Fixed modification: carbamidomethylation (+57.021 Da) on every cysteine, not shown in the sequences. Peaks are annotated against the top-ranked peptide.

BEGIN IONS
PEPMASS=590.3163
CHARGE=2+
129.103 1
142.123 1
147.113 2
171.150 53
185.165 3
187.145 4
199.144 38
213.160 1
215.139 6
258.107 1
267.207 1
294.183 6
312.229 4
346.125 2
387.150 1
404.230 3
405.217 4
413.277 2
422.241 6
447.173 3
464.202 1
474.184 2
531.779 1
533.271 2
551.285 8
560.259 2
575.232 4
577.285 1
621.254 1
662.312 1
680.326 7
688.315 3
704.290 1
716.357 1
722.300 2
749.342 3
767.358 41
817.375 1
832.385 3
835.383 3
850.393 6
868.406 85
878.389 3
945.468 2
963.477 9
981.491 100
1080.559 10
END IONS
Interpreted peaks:
981.49  y8
868.41  y7
171.15  a2
767.36  y6
199.14  b2
1080.56  y9
963.48  y8-18
551.29  y4
680.33  y5
215.14  internal-IT
294.18  y2
422.24  y3
850.39  y7-18
187.15  internal-IT-28
312.23  b3
405.22  y3-17
185.17  internal-VI-28
404.23  y3-18
447.17  internal-TSEE
749.34  y6-18
474.18  internal-SEEQ
533.27  y4-18
413.28  b4
147.11  y1
346.13  internal-SEE
662.31  y5-18
213.16  internal-VI
258.11  internal-EQ
129.10  y1-18
387.15  internal-EEQ
531.78  y9-18^2+
Shortlist:
1. VVITSEEQFK (prob. 0.99)
Mods: none; Calculated monoisotopic mass: 1178.6183 Da; Error: -0.2 ppm; Intensity explained: 93%; Source protein: Lethal(2) giant larvae protein isoform X1 (LOC113492109, A0A7E5VAA9); Residues: 828-837; Organism: Trichoplusia ni; Observed mass: 1178.618 Da

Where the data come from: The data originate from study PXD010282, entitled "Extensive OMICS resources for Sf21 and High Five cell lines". Species listed for the study: Spodoptera frugiperda and Trichoplusia ni. Sample conditions: strain: High Five; material: cells; extract: tryptic peptides, high pH reversed-phase prefractionated; method: MaxQuant Andromeda peak list, HCD FTMS. Enzyme used for proteolysis: trypsin. Peaks come from MaxQuant's processed lists, in which most multiply charged fragments are given as 1+.